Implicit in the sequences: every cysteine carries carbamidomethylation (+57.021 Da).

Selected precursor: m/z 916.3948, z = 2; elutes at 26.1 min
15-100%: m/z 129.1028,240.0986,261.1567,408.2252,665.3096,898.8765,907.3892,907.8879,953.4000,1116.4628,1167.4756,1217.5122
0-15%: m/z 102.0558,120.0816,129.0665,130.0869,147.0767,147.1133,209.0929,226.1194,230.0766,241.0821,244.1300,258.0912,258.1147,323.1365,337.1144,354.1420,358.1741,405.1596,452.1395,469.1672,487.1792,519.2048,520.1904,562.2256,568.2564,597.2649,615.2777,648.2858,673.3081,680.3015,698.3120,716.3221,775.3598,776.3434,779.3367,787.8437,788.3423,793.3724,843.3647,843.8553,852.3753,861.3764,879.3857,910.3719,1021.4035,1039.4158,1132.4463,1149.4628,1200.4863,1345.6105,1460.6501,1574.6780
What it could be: {"EQNDKTYCQPCFNK": 0.99}
Modifications: only the fixed ones
Elemental formula: C76H114N22O27S2
Theoretical neutral mass: 1830.7665 Da
Mass error: +4.7 ppm
Explained intensity: 87%
Backbone bonds with an ion: 11 of 13
Protein match: Leupaxin (LPXN, O60711)
Species: Homo sapiens
Precursor neutral mass: 1830.775 Da
Marked peaks: a(1) at 102.0558; immonium F at 120.0816; y(1)-18 at 129.1028; y(1)-17 at 130.0869; y(1) at 147.1133; internal QP at 226.1194; internal ND at 230.0766; b(2)-18 at 240.0986; b(2)-17 at 241.0821; y(2)-17 at 244.1300; internal PC at 258.0912; y(2) at 261.1567; b(3)-18 at 354.1420; internal NDK at 358.1741; internal PCF at 405.1596; y(3) at 408.2252; b(4)-18 at 469.1672; b(4) at 487.1792; internal PCFN at 519.2048; y(4) at 568.2564; b(5)-18 at 597.2649; b(5) at 615.2777; y(5)-17 at 648.2858; y(5) at 665.3096; y(10)^2 at 673.3081; b(6)-18 at 698.3120; b(6) at 716.3221; y(6)-17 at 776.3434; y(12)-17^2 at 779.3367; y(12)^2 at 787.8437; y(12)^2 isotope at 788.3423; y(6) at 793.3724; y(13)-17^2 at 843.3647; b(7)-18 at 861.3764; b(7) at 879.3857; precursor-18^2 at 907.3892; precursor-17^2 at 907.8879; y(7) at 953.4000; b(8)-18 at 1021.4035; b(8) at 1039.4158; y(8) at 1116.4628; b(9)-18 at 1149.4628; b(9) at 1167.4756; y(9)-17 at 1200.4863; y(9) at 1217.5122; y(10) at 1345.6105; y(12) at 1574.6780

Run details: The sample is from Homo sapiens. Sample details: extract: whole proteome; method: triplex SILAC (light/medium/heavy), basic reversed-phase fractionation, Q Exactive; silac mix: light DMSO, medium lenalidomide 1 uM, heavy lenalidomide 10 uM; fraction: 13. Proteolytic enzyme: trypsin. Fragmentation: HCD.